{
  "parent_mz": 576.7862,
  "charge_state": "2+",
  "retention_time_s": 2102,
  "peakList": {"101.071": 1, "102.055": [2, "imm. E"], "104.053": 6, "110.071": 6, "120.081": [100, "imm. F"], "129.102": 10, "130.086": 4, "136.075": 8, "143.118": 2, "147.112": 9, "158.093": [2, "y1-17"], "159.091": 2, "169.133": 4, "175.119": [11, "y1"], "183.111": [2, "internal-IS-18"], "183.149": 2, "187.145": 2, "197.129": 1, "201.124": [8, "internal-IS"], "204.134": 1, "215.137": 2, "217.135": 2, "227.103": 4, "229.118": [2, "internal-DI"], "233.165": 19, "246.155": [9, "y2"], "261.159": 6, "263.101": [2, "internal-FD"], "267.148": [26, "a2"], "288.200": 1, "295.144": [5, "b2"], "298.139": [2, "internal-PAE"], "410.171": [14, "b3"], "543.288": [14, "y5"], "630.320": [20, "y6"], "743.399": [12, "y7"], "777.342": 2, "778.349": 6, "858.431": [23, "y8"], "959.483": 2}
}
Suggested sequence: FFDISPAEAR (99%)
Monoisotopic mass: 1151.5611 Da
Error: -2.8 ppm
Intensity explained: 71%
Cleavages seen: 6 of 9
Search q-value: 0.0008
Measured neutral mass: 1151.558 Da

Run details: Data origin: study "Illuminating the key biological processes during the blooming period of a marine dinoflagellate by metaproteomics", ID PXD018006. Material from Prorocentrum donghaiense was analysed. Experimental condition: material: cells (field phytoplankton); setting: coastal sea, dinoflagellate bloom area; extract: tryptic peptides, high-pH reversed-phase fraction. Proteolytic enzyme: trypsin. Instrument used: Q Exactive HF. Fragmentation used: HCD.